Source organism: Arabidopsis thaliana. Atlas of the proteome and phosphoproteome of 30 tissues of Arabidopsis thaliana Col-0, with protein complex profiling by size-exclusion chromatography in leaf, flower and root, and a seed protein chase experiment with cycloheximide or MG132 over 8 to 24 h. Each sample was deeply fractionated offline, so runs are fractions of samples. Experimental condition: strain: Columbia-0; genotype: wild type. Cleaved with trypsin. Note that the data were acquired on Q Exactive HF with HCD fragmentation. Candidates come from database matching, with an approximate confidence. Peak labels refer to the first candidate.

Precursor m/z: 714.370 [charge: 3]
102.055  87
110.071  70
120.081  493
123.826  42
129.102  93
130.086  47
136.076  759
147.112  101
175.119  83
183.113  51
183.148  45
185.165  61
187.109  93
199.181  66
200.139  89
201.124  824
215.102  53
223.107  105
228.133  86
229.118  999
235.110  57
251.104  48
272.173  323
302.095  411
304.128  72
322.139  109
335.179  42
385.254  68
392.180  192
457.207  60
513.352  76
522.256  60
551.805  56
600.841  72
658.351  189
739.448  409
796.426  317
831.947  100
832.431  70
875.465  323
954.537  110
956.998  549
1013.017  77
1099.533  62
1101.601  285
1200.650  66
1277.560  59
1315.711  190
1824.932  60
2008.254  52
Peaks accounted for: 175.12 [y1] | 272.17 [y2] | 385.25 [y3] | 513.35 [y4] | 739.45 [y6] | 954.54 [y8] | 1101.60 [y9] | 600.84 [y10²⁺] | 1315.71 [y11] | 658.35 [y11²⁺] | 796.43 [y13²⁺] | 831.95 [y14²⁺] | 875.47 [y15²⁺] | 957.00 [y16²⁺] | 229.12 [b2] | 392.18 [b3] | 1013.02 [y17-NH3²⁺] | 201.12 [a2] | 187.11 [DV-CO internal] | 215.10 [DV internal] | 223.11 [YS-CO internal] | 251.10 [YS internal] | 304.13 [YSA-H2O internal] | 322.14 [YSA internal] | 102.06 [immonium E] | 120.08 [immonium F] | 136.08 [immonium Y]
Hits:
  VEYSAYLDVFSQPEKIPR 99%
PTMs: none
Elemental formula: C99H149N23O30
Explained intensity: 80%
Backbone bonds with an ion: 13 of 17
Neutral mass: 2140.088 Da
Residues whose order the peaks leave open: V1-E2, Y6-L7, S11-Q12, P13-E14